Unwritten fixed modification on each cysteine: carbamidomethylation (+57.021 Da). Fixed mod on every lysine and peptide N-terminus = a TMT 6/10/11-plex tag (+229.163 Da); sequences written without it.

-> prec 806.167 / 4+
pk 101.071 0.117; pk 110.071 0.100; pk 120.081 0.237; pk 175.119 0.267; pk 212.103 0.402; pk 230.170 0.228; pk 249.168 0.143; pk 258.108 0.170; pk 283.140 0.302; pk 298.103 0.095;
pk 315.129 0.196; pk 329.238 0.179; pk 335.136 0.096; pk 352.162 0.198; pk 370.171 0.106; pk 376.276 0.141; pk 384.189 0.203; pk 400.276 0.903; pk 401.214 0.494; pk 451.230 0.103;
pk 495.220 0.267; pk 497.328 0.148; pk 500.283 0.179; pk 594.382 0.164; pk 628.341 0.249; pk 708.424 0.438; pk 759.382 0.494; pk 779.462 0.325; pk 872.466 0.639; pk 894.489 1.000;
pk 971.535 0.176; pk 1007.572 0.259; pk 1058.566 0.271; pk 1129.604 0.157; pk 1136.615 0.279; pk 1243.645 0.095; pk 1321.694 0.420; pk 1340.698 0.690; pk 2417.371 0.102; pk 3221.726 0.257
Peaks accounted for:
  175.119 y1+
  401.214 y3+
  500.283 y4+
  628.341 y5+
  759.382 y6+
  872.466 y7+
  971.535 y8+
  1058.566 y9+
  1129.604 y10+
  1243.645 y11+
  1340.698 y12+
  329.238 b1+
  400.276 b2+
  497.328 b3+
  594.382 b4+
  708.424 b5+
  779.462 b6+
  894.489 b7+
  1007.572 b8+
  1136.615 b9+
  1321.694 b11+
  384.189 y3-NH3+
  212.103 internal PN
  258.108 internal EQ
  283.140 internal PNA
  315.129 internal EQG
  370.171 internal PNAS
  495.220 internal PPNAD
  101.071 Q immonium
  120.081 F immonium
  230.170 whole tag
Assignment: VAPPNADLEQGFQEGVPNASVIMQVPER
Reliability: 99%
Modified residues: only the fixed ones | Calculated mass: 3220.6390 Da | Intensity explained: 89% | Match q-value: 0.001 | Protein match: Mitochondrial fission factor (MFF, Q9GZY8) | Protein's organism: Homo sapiens | Precursor neutral mass: 3220.639 Da | Stretches of unproven order: Q10-G11, F12-V16, P26-E27

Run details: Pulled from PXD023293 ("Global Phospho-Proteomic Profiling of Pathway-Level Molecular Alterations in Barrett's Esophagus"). Organism of origin: Homo sapiens. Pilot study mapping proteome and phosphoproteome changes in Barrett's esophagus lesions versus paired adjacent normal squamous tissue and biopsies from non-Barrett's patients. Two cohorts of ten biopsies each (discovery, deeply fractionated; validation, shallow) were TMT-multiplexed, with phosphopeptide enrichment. The sample: material: esophageal biopsy; multiplexed: Barrett's esophagus, paired adjacent normal and non-Barrett's control biopsies. Enzymatic digestion was performed using trypsin. Instrument: Q Exactive HF-X. Peaks come from MaxQuant's processed lists, in which most multiply charged fragments are given as 1+.